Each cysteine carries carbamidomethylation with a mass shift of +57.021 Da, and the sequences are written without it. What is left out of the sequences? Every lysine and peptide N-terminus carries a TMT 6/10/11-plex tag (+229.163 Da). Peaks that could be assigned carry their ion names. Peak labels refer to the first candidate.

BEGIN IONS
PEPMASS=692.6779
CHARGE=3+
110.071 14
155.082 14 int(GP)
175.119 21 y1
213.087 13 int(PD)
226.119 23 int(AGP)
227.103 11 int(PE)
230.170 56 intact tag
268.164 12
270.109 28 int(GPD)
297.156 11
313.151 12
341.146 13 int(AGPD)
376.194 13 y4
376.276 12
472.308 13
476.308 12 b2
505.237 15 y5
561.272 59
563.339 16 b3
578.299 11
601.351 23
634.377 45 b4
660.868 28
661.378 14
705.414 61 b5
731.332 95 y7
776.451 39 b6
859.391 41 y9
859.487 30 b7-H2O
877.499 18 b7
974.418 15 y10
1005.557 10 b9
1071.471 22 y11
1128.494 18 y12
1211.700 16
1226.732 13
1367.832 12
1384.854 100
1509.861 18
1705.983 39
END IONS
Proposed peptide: FVSAAATAGPDGAPEESGGR
Confidence: 99%
Monoisotopic mass: 2075.0123 Da | Mass error: -0.2 ppm | Cleavages seen: 14 of 19 | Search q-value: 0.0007 | Source protein: Rho GTPase-activating protein 27 (ARHGAP27, Q6ZUM4) | Measured neutral mass: 2075.012 Da | Order not fixed by the main ion series: F1-V2, G12-A13, P14-E15, S17-G19

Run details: This sample is of Homo sapiens origin. Enzyme used for proteolysis: trypsin. Recorded on Q Exactive HF-X. Note that fragments of known charge are reported as if singly charged.